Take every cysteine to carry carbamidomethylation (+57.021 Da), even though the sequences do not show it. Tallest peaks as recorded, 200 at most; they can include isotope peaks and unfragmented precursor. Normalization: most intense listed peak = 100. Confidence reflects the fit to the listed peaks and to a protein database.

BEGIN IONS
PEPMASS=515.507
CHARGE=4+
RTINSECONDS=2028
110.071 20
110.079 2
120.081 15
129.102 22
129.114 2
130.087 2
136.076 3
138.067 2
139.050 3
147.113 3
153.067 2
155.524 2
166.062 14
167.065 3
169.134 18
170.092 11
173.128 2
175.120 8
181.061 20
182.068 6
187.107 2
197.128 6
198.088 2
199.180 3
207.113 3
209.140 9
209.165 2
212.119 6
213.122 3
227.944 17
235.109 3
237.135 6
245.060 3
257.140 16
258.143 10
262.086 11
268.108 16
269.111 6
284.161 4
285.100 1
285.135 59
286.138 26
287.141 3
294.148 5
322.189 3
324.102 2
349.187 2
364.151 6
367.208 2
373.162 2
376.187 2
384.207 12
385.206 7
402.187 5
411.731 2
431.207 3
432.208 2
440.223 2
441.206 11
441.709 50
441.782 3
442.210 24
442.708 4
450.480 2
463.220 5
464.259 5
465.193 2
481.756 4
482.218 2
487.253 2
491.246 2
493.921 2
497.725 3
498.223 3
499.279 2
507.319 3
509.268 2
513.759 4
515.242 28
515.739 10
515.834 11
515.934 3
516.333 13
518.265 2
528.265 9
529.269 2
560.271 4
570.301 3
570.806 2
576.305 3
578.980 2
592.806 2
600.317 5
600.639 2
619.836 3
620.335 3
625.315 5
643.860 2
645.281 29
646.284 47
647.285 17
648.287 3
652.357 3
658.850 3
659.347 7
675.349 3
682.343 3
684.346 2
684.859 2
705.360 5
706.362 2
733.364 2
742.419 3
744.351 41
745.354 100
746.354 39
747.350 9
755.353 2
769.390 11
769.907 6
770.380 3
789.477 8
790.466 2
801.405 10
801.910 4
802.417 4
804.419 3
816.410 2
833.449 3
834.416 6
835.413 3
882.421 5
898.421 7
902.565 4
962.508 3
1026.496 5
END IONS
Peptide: NM[Oxidation]PVSFEVIKESGPPHM[Oxidation]K, probability 90%
Formula: C90H143N23O28S2; Explained intensity: 16%; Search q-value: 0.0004; Measured neutral mass: 2057.999 Da
Fragment annotation: 129.102 -> y1-H2O, 110.071 -> immonium H, 120.081 -> immonium F, 262.086 -> b2, 801.405 -> y14^2+, 528.265 -> y4, 898.421 -> y8, 834.416 -> y8-CH4SO, 625.315 -> y5, 294.148 -> y2, 1026.496 -> y9, 801.910 -> y14^2+ M+1, 802.417 -> y14^2+ M+2, 513.759 -> y9^2+, 481.756 -> y9-CH4SO^2+, 245.060 -> b2-NH3, 619.836 -> y11^2+, 835.413 -> y8-CH4SO M+1, 431.207 -> y3, 570.301 -> y10^2+, 682.343 -> y6, 147.113 -> y1, 652.357 -> y12-CH4SO^2+, 962.508 -> y9-CH4SO, 675.349 -> y12-H2O^2+, 620.335 -> y11^2+ M+1, 684.346 -> y12^2+, 130.087 -> y1-NH3, 529.269 -> y4 M+1, 367.208 -> y3-CH4SO, 198.088 -> b2-CH4SO, 570.806 -> y10^2+ M+1, 432.208 -> y3 M+1, 376.187 -> y7-H2O^2+
Probably co-isolated: FHVYCFR, charge 2, m/z 514.74; its peaks: 175.120 -> y1, 285.135 -> b2, 322.189 -> y2, 384.207 -> b3, 482.218 -> y3, 645.281 -> y4, 744.351 -> y5

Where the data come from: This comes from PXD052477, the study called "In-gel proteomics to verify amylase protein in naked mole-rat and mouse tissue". Organisms in this study: Mus musculus and Heterocephalus glaber. Recorded for this sample: extract: in-gel tryptic digest. The digest was prepared with trypsin. Spectra from Orbitrap Exploris 480, fragmentation method HCD.